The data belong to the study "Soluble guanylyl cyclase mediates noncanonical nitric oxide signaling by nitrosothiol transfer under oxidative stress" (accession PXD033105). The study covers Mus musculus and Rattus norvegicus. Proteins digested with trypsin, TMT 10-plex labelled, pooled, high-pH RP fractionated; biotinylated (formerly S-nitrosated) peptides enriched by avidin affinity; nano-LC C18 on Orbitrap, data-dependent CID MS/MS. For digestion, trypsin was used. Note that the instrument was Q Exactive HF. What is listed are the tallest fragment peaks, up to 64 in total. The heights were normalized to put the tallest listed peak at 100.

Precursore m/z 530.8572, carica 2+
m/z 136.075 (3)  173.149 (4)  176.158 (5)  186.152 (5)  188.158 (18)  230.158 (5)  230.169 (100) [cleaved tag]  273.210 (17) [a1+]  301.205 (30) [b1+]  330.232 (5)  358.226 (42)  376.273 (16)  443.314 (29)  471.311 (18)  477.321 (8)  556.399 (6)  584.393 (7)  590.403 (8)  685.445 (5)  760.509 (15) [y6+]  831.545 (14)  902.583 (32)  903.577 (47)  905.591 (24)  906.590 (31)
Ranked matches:
1) (+229.16)-AVLLLFR (confidence 55%)
Measured neutral mass: 1059.700 Da